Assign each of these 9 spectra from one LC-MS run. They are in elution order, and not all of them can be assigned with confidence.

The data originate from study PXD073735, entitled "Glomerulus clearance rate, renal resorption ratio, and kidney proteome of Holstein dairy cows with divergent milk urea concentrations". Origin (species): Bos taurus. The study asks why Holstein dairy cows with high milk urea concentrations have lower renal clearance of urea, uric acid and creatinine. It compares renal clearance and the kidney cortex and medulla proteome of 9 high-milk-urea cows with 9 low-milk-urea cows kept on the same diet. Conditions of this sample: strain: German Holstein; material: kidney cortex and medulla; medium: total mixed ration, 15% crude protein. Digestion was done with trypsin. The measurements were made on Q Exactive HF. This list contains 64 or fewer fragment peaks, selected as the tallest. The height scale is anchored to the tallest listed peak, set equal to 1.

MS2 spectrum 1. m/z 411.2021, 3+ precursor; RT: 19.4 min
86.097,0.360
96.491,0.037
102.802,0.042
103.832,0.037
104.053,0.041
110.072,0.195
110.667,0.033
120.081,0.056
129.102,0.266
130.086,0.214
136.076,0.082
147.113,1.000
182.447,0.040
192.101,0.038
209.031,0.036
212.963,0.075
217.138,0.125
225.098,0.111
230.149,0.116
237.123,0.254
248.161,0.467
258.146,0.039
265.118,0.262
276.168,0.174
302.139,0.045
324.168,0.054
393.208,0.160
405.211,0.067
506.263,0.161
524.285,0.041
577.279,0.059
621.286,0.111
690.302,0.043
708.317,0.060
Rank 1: HSVSLSDTETR
Match confidence: firm, 99%
Elemental formula: C49H82N16O21
Theoretical neutral mass: 1230.5840 Da
Species: Bos taurus
Cleavage: one end was not made by the enzyme
What each peak is:
mz,ion
276.168,y(2)
405.211,y(3)
506.263,y(4)
621.286,y(5)
708.317,y(6)
225.098,b(2)
324.168,b(3)
524.285,b(5)
302.139,y(5)-18^2
690.302,y(6)-18
86.097,Imm-L/I
110.072,Imm-H

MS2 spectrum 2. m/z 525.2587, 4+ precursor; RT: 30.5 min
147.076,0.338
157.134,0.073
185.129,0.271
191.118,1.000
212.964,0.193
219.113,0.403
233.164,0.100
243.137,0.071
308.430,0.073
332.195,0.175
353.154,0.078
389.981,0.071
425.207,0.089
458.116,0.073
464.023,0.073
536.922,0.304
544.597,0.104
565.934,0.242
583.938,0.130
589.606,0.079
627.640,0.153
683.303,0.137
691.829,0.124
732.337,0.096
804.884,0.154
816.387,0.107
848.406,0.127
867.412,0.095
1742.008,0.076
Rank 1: AFLASPEHM[Oxidation]NRPINGN[Deamidated]GKQ
Match confidence: tentative, 60%
Alternatives: AFLASPEHM[Oxidation]NRPIN[Deamidated]GNGKQ [speculative, 20%]
What each peak is (top candidate):
mz,ion
147.076,y(1)
691.829,y(12)^2
804.884,y(14)^2
536.922,y(14)^3
848.406,y(15)^2
565.934,y(15)^3
219.113,b(2)
332.195,b(3)
589.606,b(16)^3
191.118,a(2)
157.134,int. LA-28
185.129,int. LA

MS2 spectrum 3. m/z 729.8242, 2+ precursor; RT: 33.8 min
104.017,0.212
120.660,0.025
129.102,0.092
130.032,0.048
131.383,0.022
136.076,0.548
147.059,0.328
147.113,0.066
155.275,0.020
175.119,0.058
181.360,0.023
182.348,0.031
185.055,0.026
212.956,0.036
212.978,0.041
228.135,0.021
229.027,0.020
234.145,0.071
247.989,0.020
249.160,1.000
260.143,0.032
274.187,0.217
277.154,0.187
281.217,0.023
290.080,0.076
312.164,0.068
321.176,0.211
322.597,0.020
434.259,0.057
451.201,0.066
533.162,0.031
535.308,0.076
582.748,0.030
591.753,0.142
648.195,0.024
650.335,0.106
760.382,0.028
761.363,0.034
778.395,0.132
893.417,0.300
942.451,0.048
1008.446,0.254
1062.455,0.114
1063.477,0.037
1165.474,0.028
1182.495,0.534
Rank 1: YIC[Propionamide]DN[Deamidated]QDTISSK
Match confidence: firm, 99%
Elemental formula: C60H95N15O25S
Theoretical neutral mass: 1457.6344 Da
Species: Bos taurus
What each peak is:
mz,ion
147.113,y(1)
234.145,y(2)
321.176,y(3)
434.259,y(4)
535.308,y(5)
650.335,y(6)
778.395,y(7)
893.417,y(8)
1008.446,y(9)
1182.495,y(10)
591.753,y(10)^2
277.154,b(2)
451.201,b(3)
129.102,y(1)-18
760.382,y(7)-18
761.363,y(7)-17
1165.474,y(10)-17
582.748,y(10)-18^2
249.160,a(2)
290.080,int. C[Propionamide]D
533.162,int. C[Propionamide]DN[Deamidated]Q
136.076,Imm-Y

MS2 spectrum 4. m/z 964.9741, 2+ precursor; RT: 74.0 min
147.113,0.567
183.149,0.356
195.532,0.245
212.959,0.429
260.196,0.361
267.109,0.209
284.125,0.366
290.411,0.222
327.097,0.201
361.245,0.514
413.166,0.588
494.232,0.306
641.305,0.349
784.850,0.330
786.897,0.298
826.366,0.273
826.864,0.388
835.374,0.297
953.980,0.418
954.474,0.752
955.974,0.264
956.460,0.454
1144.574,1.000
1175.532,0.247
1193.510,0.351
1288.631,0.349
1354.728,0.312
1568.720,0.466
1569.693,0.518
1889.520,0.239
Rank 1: LNEHFLNTSDFLDTIK with a sodium ion in place of a proton (+21.982 Da) (unlocalised)
Match confidence: good, 90%
Species: Bos taurus
What each peak is:
mz,ion
147.113,y(1)
260.196,y(2)
361.245,y(3)
1175.532,y(10)
1288.631,y(11)
786.897,y(13)^2
494.232,b(4)
641.305,b(5)
1193.510,b(10)
1568.720,b(13)
784.850,b(13)^2
835.374,b(14)^2
826.366,b(14)-18^2
826.864,b(14)-17^2
955.974,prec-18^2
956.460,prec-17^2
267.109,int. EH

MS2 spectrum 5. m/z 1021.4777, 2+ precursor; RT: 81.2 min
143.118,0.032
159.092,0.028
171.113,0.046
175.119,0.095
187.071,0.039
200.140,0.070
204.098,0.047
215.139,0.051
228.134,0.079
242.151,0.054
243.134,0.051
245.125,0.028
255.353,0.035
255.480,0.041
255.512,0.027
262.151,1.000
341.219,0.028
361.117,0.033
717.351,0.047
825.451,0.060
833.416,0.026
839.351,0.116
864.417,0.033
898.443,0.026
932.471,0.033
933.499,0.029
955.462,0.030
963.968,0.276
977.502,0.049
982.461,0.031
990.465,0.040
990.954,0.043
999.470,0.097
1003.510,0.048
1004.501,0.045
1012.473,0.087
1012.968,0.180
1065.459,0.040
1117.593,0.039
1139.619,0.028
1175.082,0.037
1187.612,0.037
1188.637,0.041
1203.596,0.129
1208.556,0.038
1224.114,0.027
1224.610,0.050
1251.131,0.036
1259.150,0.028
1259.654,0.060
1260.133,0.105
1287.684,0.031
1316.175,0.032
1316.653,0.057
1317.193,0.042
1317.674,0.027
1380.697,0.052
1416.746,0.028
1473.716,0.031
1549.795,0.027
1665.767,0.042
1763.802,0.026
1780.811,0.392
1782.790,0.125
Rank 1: DMNLTLEPEIFPAATDSR and a sodium ion in place of a proton (+21.982 Da), position not fixed by the fragments
Match confidence: good, 90%
Species: Bos taurus
What each peak is:
mz,ion
175.119,y(1)
262.151,y(2)
717.351,y(7)
864.417,y(8)
977.502,y(9)
1203.596,y(11)
898.443,y(16)^2
963.968,y(17)^2
361.117,b(3)
839.351,b(7)
1065.459,b(9)
1665.767,b(15)
1780.811,b(16)
245.125,y(2)-17
955.462,y(17)-17^2
1763.802,b(16)-17
1012.473,prec-18^2
1012.968,prec-17^2
200.140,int. NL-28
215.139,int. LT
228.134,int. NL
243.134,int. EI

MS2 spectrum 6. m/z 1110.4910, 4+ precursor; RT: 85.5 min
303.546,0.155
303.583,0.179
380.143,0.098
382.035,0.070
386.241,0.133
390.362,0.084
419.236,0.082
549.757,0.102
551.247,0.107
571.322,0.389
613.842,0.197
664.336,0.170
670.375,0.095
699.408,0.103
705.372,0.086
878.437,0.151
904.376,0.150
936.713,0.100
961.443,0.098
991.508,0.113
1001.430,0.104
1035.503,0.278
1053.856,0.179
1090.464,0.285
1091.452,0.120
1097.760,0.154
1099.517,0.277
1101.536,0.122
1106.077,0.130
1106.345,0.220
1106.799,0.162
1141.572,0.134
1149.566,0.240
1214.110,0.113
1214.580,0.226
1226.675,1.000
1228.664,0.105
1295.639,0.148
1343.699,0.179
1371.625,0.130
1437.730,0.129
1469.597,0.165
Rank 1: TMGHQWYWSYEYTDYEDLSFDSYMIPTSELKPGELR isolated at M+1
Match confidence: good, 90%
Elemental formula: C203H281N45O64S2
Theoretical neutral mass: 4436.9558 Da
What each peak is:
mz,ion
571.322,y(5)
699.408,y(6)
1226.675,y(11)
613.842,y(11)^2
670.375,y(12)^2
1035.503,y(18)^2
1149.566,y(20)^2
1214.110,y(21)^2
1295.639,y(22)^2
904.376,b(7)
1090.464,b(8)
1469.597,b(11)
380.143,int. SYE

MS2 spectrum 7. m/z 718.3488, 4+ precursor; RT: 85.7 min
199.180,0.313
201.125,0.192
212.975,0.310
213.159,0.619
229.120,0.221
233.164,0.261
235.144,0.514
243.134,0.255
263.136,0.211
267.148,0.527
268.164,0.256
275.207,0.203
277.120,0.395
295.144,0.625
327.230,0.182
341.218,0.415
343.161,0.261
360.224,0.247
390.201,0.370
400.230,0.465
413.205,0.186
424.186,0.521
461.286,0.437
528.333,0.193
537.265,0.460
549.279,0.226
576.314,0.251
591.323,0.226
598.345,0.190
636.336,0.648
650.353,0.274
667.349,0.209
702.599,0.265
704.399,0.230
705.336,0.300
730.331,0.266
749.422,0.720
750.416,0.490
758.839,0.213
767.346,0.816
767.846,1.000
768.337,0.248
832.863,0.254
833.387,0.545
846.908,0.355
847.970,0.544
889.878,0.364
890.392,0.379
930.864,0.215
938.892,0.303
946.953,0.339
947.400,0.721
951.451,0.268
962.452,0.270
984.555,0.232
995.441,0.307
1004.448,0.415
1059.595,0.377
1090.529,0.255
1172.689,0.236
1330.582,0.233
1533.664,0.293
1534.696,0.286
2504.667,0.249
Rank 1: VIFFELILDNMGEQEQEQEDWKK isolated at M+2
Match confidence: firm, 99%
Elemental formula: C129H194N30O42S
Theoretical neutral mass: 2867.3688 Da
Species: Bos taurus
What each peak is:
mz,ion
275.207,y(2)
461.286,y(3)
576.314,y(4)
962.452,y(7)
1090.529,y(8)
1533.664,y(12)
767.346,y(12)^2
832.863,y(13)^2
889.878,y(14)^2
947.400,y(15)^2
213.159,b(2)
360.224,b(3)
636.336,b(5)
749.422,b(6)
1330.582,y(10)-17
730.331,y(11)-17^2
758.839,y(12)-17^2
938.892,y(15)-17^2
995.441,y(16)-17^2
343.161,int. LDN
390.201,int. FEL
424.186,int. FFE
767.846,y(12)^2 iso1

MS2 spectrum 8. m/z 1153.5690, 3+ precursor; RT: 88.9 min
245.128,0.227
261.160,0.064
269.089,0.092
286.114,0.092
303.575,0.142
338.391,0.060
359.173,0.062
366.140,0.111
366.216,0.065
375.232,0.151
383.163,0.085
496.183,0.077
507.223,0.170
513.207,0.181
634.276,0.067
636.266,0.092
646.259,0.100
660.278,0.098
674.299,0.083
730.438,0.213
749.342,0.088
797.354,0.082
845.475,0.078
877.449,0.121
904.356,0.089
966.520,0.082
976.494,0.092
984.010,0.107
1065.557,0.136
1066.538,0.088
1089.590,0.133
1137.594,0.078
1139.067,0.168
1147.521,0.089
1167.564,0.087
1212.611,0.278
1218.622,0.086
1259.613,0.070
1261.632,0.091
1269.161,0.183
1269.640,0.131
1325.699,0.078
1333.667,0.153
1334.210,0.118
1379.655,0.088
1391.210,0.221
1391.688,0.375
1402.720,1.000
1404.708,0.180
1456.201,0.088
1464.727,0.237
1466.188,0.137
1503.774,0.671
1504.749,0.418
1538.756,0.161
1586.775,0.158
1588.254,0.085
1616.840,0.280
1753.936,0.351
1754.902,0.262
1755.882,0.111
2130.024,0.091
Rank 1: GNNPFFDELFFYNVHLTPSELMDEIISIR isolated at M+1
Match confidence: firm, 99%
Elemental formula: C160H233N37O47S
Theoretical neutral mass: 3456.6700 Da
Species: Bos taurus
What each peak is:
mz,ion
375.232,y(3)
730.438,y(6)
845.475,y(7)
976.494,y(8)
1089.590,y(9)
1218.622,y(10)
1402.720,y(12)
1503.774,y(13)
1616.840,y(14)
1753.936,y(15)
877.449,y(15)^2
984.010,y(17)^2
1065.557,y(18)^2
1139.067,y(19)^2
1212.611,y(20)^2
1269.161,y(21)^2
1333.667,y(22)^2
1391.210,y(23)^2
1464.727,y(24)^2
1586.775,y(26)^2
286.114,b(3)
383.163,b(4)
1456.201,y(24)-17^2
269.089,b(3)-17
366.140,b(4)-17
513.207,b(5)-17
660.278,b(6)-17
904.356,b(8)-17
245.128,int. PF
261.160,int. LF
507.223,int. PFFD
636.266,int. PFFDE
749.342,int. PFFDEL

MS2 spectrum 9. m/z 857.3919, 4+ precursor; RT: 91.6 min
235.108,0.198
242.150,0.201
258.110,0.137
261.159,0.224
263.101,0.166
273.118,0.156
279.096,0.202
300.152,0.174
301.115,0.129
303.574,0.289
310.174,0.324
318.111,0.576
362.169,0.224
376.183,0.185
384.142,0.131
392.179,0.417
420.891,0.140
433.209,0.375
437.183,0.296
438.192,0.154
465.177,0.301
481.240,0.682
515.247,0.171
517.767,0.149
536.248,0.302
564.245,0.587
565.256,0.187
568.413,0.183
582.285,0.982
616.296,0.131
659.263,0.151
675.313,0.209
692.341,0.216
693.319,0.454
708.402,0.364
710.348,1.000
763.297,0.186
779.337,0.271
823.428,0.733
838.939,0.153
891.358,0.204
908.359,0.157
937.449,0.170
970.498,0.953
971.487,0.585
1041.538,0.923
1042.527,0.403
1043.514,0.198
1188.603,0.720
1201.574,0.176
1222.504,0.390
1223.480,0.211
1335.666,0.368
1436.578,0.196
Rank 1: AMDFVSQEQGEMTMLYDLFFAFLQTGNYK isolated at M+2
Match confidence: good, 90%
Alternatives: AMDFVSQEQ[Deamidated]GEMTMLYDLFFAFLQTGNYK isolated at M+1 [speculative, 5%]
Elemental formula: C156H226N34O47S3
Theoretical neutral mass: 3423.5502 Da
Species: Bos taurus
What each peak is (top candidate):
mz,ion
310.174,y(2)
481.240,y(4)
582.285,y(5)
710.348,y(6)
823.428,y(7)
970.498,y(8)
1041.538,y(9)
1188.603,y(10)
1335.666,y(11)
318.111,b(3)
465.177,b(4)
564.245,b(5)
779.337,b(7)
1222.504,b(11)
565.256,y(5)-17
692.341,y(6)-18
693.319,y(6)-17
891.358,b(8)-17
1436.578,b(13)-18
437.183,a(4)
536.248,a(5)
235.108,int. DF-28
242.150,int. LQ
261.159,int. LF
263.101,int. DF
273.118,int. TGN
279.096,int. YD
362.169,int. DFV
376.183,int. DLF
392.179,int. LYD